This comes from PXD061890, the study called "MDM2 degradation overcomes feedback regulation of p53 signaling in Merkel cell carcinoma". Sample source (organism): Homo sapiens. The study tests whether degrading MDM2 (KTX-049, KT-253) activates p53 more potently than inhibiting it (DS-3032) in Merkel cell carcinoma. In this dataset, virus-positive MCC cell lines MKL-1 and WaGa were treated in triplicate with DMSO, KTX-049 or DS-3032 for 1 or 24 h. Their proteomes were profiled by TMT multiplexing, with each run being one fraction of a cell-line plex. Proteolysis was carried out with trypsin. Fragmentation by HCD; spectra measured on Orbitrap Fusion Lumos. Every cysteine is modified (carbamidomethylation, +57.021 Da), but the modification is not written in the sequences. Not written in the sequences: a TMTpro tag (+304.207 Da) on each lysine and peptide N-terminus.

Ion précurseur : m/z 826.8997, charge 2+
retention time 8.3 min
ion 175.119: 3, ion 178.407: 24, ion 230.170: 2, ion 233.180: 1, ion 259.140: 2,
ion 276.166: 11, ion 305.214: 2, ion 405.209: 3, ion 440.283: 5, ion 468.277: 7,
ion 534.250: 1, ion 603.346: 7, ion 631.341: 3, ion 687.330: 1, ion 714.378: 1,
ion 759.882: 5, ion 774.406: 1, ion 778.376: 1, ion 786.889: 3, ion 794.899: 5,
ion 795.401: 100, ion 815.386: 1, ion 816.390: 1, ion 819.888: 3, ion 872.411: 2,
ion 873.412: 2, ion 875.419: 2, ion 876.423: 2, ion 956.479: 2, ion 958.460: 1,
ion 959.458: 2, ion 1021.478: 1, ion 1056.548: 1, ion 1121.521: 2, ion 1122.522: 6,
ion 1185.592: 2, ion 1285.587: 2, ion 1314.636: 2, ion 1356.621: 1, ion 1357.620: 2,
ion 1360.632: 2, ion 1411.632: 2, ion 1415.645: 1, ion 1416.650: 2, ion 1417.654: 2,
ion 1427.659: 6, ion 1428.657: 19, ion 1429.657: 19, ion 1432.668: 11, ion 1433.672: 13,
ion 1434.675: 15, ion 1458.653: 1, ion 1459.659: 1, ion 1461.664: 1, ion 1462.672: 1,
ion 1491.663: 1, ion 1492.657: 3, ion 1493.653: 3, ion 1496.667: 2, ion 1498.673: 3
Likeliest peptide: YYM[Oxidation]NQVEETR
Conf.: good
Chemical formula: C65[13C]7H110N16[15N]2O24S | Calculated monoisotopic mass: 1651.7837 Da | Explained intensity: 17% | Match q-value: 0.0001 | Source protein: Thimet oligopeptidase (THOP1, P52888) | Neutral mass: 1651.785 Da | Order not shown by the fragments: N4-V6
Explained peaks: 175.12 = y1+, 259.14 = y2-NH3+, 276.17 = y2+, 305.21 = whole tag, 405.21 = y3+, 440.28 = a1+, 468.28 = b1+, 534.25 = y4+, 603.35 = a2+, 631.34 = b2+, 714.38 = b3-CH4SO+, 778.38 = b3+, 794.90 = precursor-CH4SO++, 875.42 = y7+, 956.48 = b5-CH4SO+, 958.46 = y8-CH4SO+, 1121.52 = y9-CH4SO+